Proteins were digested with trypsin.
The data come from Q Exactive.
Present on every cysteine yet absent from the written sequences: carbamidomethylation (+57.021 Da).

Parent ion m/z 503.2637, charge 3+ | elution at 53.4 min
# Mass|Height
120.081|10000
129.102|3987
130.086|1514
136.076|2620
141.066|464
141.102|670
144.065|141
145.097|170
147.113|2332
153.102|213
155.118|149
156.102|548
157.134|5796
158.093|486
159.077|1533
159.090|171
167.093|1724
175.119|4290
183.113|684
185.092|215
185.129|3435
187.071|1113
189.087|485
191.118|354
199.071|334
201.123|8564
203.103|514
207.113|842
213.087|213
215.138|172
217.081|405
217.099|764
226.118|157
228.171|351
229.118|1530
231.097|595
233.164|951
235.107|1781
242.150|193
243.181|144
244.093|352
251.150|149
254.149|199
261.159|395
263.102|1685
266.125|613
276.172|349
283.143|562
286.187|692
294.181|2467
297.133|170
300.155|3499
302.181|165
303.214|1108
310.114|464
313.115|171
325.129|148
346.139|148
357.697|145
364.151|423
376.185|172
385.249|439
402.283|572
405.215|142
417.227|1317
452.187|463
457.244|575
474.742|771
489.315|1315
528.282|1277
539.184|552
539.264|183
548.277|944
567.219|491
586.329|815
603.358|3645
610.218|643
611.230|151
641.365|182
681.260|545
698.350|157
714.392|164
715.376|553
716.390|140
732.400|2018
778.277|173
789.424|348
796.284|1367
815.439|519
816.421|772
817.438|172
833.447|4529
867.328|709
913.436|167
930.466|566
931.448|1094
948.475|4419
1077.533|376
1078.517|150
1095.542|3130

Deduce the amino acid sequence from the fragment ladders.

The neutral mass of the precursor (m/z 503.2637, 3+) is 1506.769 Da.

y series | from C-terminus | start H2O + H+ (19.018):
y1 175.119: +156.101 = R
y2 303.214: +128.095 = K
y3 402.283: +99.069 = V
y4 489.315: +87.032 = S
y5 603.358: +114.043 = N
y6 732.400: +129.042 = E
y7 833.447: +101.047 = T
y8 948.475: +115.028 = D
y9 1095.542: +147.067 = F
What is left from the last y ion to MH+: 412.23 = a stretch of undetermined residues

b ladder from the N-terminus, baseline proton = 1.007:
b2 185.129: +184.122 = a gap that may be A + L/I (this step gives no order)
b3 300.155: +115.026 = D

Across the two ladders, b 300.155 to the complement of y 1095.542: 113.09 = L/I

These singly charged ions give only part of the sequence: <184.122>DLFDTENSVKR. L = Leu or Ile.

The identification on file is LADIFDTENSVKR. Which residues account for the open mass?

LA weighs 184.121, for the gap of 184.122.
Total: 1506.768 Da calculated, 1506.769 Da from the precursor.

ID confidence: very strong, 99%
Peaks accounted for: 120.081 [Imm-F], 157.134 [a2+], 158.093 [y1-NH3+], 159.077 [internal AD-CO], 175.119 [y1+], 185.129 [b2+], 187.071 [internal AD], 189.087 [internal DT-CO], 199.071 [internal DT-H2O], 201.123 [internal DI-CO], 203.103 [internal TE-CO], 213.087 [internal TE-H2O], 217.081 [internal DT], 228.171 [internal VK], 229.118 [internal DI], 231.097 [internal TE], 233.164 [internal IF-CO], 235.107 [internal FD-CO], 244.093 [internal EN], 261.159 [internal IF], 263.102 [internal FD], 286.187 [y2-NH3+], 300.155 [b3+], 302.181 [y5++], 303.214 [y2+], 346.139 [internal FDT-H2O], 357.697 [y6-H2O++], 364.151 [internal FDT], 376.185 [internal DIF], 402.283 [y3+], 417.227 [y7++], 474.742 [y8++], 489.315 [y4+], 548.277 [y9++], 586.329 [y5-NH3+], 603.358 [y5+], 714.392 [y6-H2O+], 715.376 [y6-NH3+], 732.400 [y6+], 815.439 [y7-H2O+], 816.421 [y7-NH3+], 833.447 [y7+], 930.466 [y8-H2O+], 931.448 [y8-NH3+], 948.475 [y8+], 1077.533 [y9-H2O+], 1078.517 [y9-NH3+], 1095.542 [y9+]